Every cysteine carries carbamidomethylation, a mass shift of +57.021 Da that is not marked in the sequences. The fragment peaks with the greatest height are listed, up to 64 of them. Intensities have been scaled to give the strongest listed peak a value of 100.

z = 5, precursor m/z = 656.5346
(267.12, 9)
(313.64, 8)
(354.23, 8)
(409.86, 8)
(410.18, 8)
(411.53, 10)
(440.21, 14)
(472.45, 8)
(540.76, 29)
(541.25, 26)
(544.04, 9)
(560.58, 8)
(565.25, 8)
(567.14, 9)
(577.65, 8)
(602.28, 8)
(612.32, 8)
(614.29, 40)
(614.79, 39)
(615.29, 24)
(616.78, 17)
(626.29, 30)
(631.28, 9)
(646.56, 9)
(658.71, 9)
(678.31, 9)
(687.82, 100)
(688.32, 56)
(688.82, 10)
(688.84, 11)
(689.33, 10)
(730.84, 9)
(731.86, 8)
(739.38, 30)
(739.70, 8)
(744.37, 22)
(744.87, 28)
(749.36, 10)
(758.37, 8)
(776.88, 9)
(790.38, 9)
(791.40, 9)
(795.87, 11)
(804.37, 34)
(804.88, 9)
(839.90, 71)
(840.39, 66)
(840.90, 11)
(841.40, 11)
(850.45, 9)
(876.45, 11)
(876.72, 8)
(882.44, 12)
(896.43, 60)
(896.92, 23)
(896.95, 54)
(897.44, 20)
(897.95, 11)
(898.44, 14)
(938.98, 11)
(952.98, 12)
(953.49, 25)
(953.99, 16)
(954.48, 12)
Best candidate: SSPRGWFTFGHLSFALIFFFGHIWHGAR - 99%
Chemical formula: C162H216N42O33
Calculated mass: 3277.6515 Da
Mass error: -4.5 ppm
Intensity explained: 35%
Cleavages seen: 11 of 27
From protein: Photosystem II CP47 reaction center protein (psbB, P14813)
Position in protein: 445-472
Neutral mass: 3277.637 Da
Residues whose order the peaks leave open: S1-F7, T8-S13, F19-G21, H25-R28
Explained peaks: 687.82 y11^2 or b12^2, 839.90 b15^2, 896.43 b16^2, 614.29 y10^2, 804.37 b14^2, 739.38 y6, 626.29 y5, 440.21 y4, 952.98 b17^2, 876.45 y7, 730.84 b13^2, 313.64 y5^2, 409.86 b7^2

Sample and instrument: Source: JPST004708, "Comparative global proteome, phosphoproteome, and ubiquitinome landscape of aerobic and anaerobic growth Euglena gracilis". Source organism: Euglena gracilis. Sample conditions: strain: NIES-48; material: cells; treatment: anaerobic (sealed, dark, no shaking, 2 days); medium: nitrogen-free modified Cramer-Myers medium pH 3.5; extract: K-epsilon-GG ubiquitin remnant peptide enrichment; method: timsTOF HT, 60 min gradient, DDA. Digestion was done with trypsin. MS2 resolution: low (0.5 m/z tolerance).